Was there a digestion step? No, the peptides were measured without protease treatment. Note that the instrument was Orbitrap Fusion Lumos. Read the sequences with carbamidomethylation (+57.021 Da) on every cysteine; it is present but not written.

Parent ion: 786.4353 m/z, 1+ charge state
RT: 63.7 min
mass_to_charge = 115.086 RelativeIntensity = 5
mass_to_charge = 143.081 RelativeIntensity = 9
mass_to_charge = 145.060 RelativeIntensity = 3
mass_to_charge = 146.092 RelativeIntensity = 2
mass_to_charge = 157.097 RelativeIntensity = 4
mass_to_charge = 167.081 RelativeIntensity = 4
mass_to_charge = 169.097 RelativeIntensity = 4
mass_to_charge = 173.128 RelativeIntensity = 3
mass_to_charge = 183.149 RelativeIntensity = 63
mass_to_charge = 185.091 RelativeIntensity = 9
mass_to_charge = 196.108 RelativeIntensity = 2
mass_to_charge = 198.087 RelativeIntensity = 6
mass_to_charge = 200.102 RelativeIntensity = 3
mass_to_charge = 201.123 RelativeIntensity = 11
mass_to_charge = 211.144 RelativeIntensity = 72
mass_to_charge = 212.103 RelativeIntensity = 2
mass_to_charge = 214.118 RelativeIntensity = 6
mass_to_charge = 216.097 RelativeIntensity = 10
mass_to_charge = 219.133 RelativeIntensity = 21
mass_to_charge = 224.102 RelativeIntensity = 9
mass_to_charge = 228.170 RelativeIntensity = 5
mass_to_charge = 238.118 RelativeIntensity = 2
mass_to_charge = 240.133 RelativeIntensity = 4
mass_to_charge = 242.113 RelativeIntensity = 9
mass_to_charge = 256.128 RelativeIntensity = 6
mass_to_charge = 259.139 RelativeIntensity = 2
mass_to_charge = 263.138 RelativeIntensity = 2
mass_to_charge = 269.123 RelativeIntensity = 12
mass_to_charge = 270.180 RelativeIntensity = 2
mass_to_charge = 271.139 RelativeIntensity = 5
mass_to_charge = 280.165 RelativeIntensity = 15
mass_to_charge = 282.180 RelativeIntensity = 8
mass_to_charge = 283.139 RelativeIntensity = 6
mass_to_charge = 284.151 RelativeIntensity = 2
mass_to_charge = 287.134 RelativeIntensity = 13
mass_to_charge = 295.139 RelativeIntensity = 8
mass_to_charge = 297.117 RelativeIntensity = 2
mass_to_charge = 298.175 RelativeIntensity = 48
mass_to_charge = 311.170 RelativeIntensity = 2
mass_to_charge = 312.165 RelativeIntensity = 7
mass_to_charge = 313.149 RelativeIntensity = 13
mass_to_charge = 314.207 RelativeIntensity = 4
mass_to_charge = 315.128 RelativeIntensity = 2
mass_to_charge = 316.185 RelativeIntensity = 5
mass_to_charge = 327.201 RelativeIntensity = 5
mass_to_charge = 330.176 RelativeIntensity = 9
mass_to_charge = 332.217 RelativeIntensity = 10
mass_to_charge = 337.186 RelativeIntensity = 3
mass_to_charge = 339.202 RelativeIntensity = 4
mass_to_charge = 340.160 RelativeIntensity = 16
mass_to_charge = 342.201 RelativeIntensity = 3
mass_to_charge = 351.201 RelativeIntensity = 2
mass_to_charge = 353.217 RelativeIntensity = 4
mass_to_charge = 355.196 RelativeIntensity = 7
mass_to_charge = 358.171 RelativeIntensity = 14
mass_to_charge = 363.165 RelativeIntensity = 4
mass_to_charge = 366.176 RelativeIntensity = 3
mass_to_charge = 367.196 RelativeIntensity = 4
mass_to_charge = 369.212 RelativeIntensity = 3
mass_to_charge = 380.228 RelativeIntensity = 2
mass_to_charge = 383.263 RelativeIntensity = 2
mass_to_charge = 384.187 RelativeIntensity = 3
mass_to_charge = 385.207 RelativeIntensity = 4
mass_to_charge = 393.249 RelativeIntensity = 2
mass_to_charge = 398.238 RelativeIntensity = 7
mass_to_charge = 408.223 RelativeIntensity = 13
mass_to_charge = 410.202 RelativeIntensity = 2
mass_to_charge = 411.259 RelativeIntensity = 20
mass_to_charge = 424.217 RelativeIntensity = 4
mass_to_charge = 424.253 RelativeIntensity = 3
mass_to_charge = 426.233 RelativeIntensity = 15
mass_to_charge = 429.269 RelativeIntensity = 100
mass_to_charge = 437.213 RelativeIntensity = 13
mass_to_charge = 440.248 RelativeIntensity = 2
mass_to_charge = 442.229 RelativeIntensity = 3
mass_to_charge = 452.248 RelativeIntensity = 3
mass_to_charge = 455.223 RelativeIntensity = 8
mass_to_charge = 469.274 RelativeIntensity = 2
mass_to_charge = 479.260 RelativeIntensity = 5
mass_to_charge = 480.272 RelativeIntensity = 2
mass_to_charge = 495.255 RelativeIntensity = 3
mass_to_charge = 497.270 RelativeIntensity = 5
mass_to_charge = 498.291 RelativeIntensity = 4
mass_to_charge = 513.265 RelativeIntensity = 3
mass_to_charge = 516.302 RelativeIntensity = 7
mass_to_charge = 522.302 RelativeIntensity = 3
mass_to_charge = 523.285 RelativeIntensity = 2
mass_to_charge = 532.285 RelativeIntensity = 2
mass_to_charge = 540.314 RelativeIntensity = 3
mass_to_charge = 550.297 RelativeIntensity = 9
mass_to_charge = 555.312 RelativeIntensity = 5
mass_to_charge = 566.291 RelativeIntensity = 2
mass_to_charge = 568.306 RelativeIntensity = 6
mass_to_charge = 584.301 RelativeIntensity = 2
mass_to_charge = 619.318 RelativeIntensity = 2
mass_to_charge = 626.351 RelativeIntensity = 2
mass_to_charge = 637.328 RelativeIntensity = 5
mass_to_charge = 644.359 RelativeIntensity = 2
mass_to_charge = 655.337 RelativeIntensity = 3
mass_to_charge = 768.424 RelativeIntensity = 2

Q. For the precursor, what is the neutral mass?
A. The calculation (m/z − 1.00728) × 1 returns 785.428 Da.

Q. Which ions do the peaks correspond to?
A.
y2 +SL: 219.133
y3 +L: 332.217
y4 +P: 429.269
y5 +S: 516.302
y7 +AG: 644.359
b2 +AA: 143.081
b3 +A: 214.118
b4 +G: 271.139
b5 +S: 358.171
b6 +P: 455.223
b7 +L: 568.306
b8 +S: 655.337
y2-H2O: 201.123
y3-H2O: 314.207
y4-H2O: 411.259
y5-H2O: 498.291
y6-H2O: 555.312
y7-H2O: 626.351
b5-H2O: 340.160
b6-H2O: 437.213
b7-H2O: 550.297
b8-H2O: 637.328
a2: 115.086
a5: 330.176
a7: 540.314
p-H2O: 768.424
int(AGS-H2O): 198.087
int(AAG): 200.102
int(AGS): 216.097
int(GSP-H2O): 224.102
int(GSP): 242.113
int(SPL-H2O): 280.165
int(AAGS): 287.134
int(SPL): 298.175
int(AGSP): 313.149
int(GSPL): 355.196
int(SPLS): 385.207

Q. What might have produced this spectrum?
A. AAAGSPLSL
Confidence in the match: 0.99

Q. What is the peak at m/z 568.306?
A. At m/z 568.306 the ion is b7, which denotes the first 7 residues (AAAGSPL), charge 1+.